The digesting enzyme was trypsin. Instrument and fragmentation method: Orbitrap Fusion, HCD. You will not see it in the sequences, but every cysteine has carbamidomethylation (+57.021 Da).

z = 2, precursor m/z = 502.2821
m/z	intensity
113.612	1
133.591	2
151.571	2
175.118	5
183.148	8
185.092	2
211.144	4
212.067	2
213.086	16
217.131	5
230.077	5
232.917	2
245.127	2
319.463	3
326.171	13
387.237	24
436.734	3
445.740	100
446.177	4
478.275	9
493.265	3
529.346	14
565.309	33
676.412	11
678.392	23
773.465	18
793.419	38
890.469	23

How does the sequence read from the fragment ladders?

At charge 2+, a precursor m/z of 502.2821 gives a neutral mass of 1002.550 Da.

y ladder, read from the C-terminal end, beginning with water plus a proton (19.018):
y1 175.118: +156.100 = R
y ion 478.275: +303.157 = a gap, perhaps F + R
y ion 565.309: +87.034 = S
y ion 678.392: +113.083 = L/I
y ion 793.419: +115.027 = D
y ion 890.469: +97.050 = P
Remaining mass between the last y ion and MH+: 113.09 = L/I

b series | from N-terminus | start H+ (1.007):
b2 211.144: +210.137 = a gap, perhaps L/I + P
b3 326.171: +115.027 = D

So far the sequence reads LPDLS<303.157>R, with masses in place of the unread parts. I and L are not distinguished.

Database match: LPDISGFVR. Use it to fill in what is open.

GFV weighs 303.158, for the gap of 303.157.
The peptide's calculated mass is 1002.550 Da.

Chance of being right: 0.99
Fragment assignments:
175.118 y1 +R
478.275 y4 +GFV
565.309 y5 +S
678.392 y6 +I
793.419 y7 +D
890.469 y8 +P
445.740 y8++
211.144 b2 +LP
326.171 b3 +D
436.734 y8-H2O++
183.148 a2
185.092 int(PD-CO)
213.086 int(PD)